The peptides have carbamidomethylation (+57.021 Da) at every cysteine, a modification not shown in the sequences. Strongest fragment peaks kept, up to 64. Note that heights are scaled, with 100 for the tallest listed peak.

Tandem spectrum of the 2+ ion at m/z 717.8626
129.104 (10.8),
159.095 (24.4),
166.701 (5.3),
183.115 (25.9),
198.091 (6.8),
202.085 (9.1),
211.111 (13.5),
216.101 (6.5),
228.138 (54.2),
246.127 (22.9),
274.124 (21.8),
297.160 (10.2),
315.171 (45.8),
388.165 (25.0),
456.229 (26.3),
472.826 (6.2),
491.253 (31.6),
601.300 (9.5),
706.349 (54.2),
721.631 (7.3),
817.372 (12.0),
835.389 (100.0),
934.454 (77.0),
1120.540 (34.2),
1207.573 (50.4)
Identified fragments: 159.095: imm. W; 211.111: b2-NH3; 228.138: b2; 297.160: b3-H2O; 315.171: b3; 491.253: y4; 1207.573: y10
Call: INSWVESKTNEK [probable, 85%]
Elemental formula: C62H99N17O22; Monoisotopic mass: 1433.7151 Da; Explained intensity: 33%; Backbone bonds with an ion: 3 of 11; Precursor neutral mass: 1433.711 Da; Order not shown by the fragments: I1-N2, W4-K8, T9-K12

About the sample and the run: Sample organism: Homo sapiens. Sample conditions: material: urine; method: MStern blot, Q Exactive, 75 min gradient, DDA. Cleaved with trypsin. Peptides were fragmented with HCD.